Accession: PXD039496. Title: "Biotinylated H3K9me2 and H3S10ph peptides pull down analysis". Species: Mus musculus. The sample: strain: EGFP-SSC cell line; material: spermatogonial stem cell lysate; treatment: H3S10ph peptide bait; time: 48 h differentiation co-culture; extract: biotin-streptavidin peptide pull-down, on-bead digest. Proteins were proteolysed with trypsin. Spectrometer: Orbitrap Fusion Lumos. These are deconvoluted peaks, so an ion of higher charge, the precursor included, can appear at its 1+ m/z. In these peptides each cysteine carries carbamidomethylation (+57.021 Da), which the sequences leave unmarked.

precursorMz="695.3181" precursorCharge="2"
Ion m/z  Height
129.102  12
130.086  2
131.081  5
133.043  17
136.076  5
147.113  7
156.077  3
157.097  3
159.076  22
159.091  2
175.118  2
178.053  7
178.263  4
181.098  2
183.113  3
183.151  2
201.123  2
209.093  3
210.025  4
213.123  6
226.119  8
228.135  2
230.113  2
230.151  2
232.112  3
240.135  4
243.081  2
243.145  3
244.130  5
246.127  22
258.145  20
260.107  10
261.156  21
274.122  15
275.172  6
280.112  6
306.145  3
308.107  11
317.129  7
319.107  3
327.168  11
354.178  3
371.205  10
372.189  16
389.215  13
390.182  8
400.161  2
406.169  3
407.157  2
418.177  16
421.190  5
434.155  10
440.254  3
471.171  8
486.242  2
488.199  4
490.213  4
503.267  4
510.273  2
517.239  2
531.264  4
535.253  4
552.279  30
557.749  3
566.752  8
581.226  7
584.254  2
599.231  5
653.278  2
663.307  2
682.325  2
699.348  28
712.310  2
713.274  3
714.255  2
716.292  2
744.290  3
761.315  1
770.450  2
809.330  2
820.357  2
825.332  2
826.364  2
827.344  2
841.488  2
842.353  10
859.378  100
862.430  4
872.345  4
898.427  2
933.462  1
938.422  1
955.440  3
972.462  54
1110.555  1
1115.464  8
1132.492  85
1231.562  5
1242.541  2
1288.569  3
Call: TGVCICFYQNK
Assignment confidence: confident, 99%
Mods: only the fixed ones
Chemical formula: C60H92N16O18S2
Precursor error: -0.0 ppm
Bond coverage: 9 of 10
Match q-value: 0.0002
Protein's organism: Mus musculus
Precursor neutral mass: 1388.622 Da
Fragment annotation: y1-H2O+ = 129.102; y1-NH3+ = 130.086; a2+ = 131.081; imm C(cam) = 133.043; imm Y = 136.076; y1+ = 147.113; int. GV = 157.097; b2+ = 159.076; a3+ = 230.151; int. VC-CO = 232.112; b3-H2O+ = 240.135; y2-H2O+ = 243.145; y2-NH3+ = 244.130; int. CI-CO = 246.127; b3+ = 258.145; int. VC = 260.107; y2+ = 261.156; int. CI = 274.122; int. CF-CO = 280.112; int. CF = 308.107; int. GVC = 317.129; y3-H2O+ = 371.205; y3-NH3+ = 372.189; y3+ = 389.215; a4+ = 390.182; b4-H2O+ = 400.161; int. YQN = 406.169; b4+ = 418.177; int. ICF = 421.190; int. CIC = 434.155; int. CFY = 471.171; a5+ = 503.267; b5+ = 531.264; y4-NH3+ = 535.253; y4+ = 552.279; y8++ = 566.752; int. CICF = 581.226; int. ICFY = 584.254; int. CFYQ = 599.231; y5-NH3+ = 682.325; y5+ = 699.348; b7-H2O+ = 820.357; y6-NH3+ = 842.353; y6+ = 859.378; y7-NH3+ = 955.440; y7+ = 972.462; y8-NH3+ = 1115.464; y8+ = 1132.492; y9+ = 1231.562